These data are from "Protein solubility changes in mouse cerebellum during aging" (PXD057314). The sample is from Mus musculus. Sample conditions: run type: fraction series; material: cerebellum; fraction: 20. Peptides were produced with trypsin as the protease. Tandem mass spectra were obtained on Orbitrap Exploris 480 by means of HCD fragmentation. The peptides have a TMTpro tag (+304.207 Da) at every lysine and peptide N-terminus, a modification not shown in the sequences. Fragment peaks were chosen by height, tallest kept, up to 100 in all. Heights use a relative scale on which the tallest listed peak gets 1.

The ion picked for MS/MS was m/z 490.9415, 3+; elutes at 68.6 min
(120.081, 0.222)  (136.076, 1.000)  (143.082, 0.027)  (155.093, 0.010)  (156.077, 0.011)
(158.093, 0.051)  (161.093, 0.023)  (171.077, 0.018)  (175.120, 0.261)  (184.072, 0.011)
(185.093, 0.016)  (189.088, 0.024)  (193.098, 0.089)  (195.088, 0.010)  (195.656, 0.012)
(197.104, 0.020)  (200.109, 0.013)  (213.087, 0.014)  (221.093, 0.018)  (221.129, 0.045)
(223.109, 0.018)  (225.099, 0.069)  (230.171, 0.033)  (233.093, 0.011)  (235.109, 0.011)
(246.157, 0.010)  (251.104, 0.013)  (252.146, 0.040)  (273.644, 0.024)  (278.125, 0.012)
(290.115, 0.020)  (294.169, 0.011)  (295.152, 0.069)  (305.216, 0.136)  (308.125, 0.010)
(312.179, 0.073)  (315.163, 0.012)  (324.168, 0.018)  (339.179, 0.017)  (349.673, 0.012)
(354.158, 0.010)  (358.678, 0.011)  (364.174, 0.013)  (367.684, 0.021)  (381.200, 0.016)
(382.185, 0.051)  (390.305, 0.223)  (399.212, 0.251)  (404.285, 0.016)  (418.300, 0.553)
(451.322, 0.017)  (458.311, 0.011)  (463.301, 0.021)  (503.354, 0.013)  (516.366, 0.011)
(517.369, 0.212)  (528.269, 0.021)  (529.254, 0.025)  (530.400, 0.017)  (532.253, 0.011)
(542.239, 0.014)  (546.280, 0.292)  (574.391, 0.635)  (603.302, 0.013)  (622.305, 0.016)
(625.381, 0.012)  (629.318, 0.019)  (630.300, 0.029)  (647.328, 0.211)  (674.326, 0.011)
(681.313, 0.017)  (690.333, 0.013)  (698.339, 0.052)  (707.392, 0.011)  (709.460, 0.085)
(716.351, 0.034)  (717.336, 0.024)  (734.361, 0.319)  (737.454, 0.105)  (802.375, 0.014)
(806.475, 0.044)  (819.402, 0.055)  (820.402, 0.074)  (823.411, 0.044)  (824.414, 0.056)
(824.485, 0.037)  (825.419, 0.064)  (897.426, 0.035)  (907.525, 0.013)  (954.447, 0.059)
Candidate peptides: {"LVGYSTFSHR": 0.99}
Modifications: only the fixed ones
Calculated monoisotopic mass: 1469.7952 Da
Error: +5.1 ppm
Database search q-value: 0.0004
From protein: Mitochondrial intermediate peptidase (Mipep, A6H611)
Measured neutral mass: 1469.803 Da
Order taken from the database: none
Annotated peaks: immonium F = 120.081; immonium Y = 136.076; y1-NH3 = 158.093; int. ST-CO = 161.093; int. ST-H2O = 171.077; y1 = 175.120; int. ST = 189.088; int. GY-CO = 193.098; int. SH-CO = 197.104; y3^2 = 200.109; int. GY = 221.093; int. YS-CO = 223.109; int. SH = 225.099; int. YS-H2O = 233.093; int. FS = 235.109; int. YS = 251.104; y4^2 = 273.644; int. GYS-H2O = 290.115; y2-H2O = 294.169; y2-NH3 = 295.152; whole tag = 305.216; int. GYS = 308.125; y2 = 312.179; y5-H2O^2 = 315.163; y5^2 = 324.168; y6-H2O^2 = 358.678; y6^2 = 367.684; y3-H2O = 381.200; y3-NH3 = 382.185; a1 = 390.305; y3 = 399.212; b1 = 418.300; b2 = 517.369; y4-H2O = 528.269; y4-NH3 = 529.254; y4 = 546.280; b3 = 574.391; y5-H2O = 629.318; y5-NH3 = 630.300; y5 = 647.328; a4 = 709.460; y6-H2O = 716.351; y6-NH3 = 717.336; y6 = 734.361; b4 = 737.454; b5-H2O = 806.475; b5 = 824.485; y7 = 897.426; b6-H2O = 907.525; y8 = 954.447